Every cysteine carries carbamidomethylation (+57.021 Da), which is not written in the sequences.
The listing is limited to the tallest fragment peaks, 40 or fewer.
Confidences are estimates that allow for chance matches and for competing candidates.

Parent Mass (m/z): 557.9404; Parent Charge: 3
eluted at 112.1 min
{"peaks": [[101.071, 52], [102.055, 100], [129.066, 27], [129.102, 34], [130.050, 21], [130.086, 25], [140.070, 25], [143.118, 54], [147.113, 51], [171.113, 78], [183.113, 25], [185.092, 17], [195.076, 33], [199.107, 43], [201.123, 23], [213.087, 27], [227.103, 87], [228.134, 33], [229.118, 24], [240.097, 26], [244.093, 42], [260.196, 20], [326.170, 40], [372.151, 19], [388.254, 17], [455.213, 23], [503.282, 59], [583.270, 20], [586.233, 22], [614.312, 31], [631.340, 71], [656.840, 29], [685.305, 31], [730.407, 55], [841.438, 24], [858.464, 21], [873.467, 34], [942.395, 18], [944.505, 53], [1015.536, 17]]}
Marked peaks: 147.113: y1, 260.196: y2, 388.254: y3, 503.282: y4, 631.340: y5, 730.407: y6, 858.464: y7, 656.840: y11 2+, 586.233: b5, 685.305: b6, 942.395: b8, 129.102: y1-H2O, 130.086: y1-NH3, 614.312: y5-NH3, 841.438: y7-NH3, 213.087: b2-H2O, 102.055: a1, 199.107: internal EP-CO, 201.123: internal EV-CO, 227.103: internal EP, 228.134: internal QV, 229.118: internal EV, 244.093: internal QD, 326.170: internal PEV, 372.151: internal QDQ, 455.213: internal EPEV, 583.270: internal PEVEQ, 101.071: Q immonium
Leading candidate: ETEPEVEQVQDQLK 99%
Modified residues: none | Chemical formula: C70H114N18O29 | Monoisotopic mass: 1670.7999 Da | Intensity explained: 72% | Bonds covered: 10 of 13 | Neutral mass: 1670.799 Da

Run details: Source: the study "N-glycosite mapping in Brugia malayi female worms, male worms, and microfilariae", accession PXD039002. Organism(s): Brugia malayi. Conditions of this sample: material: whole worms; time: adult male; treatment: PNGase F deglycosylation in 18O water; extract: total tryptic peptides (no enrichment). Proteins were subjected to digestion with trypsin. Instrument for these spectra: Q Exactive.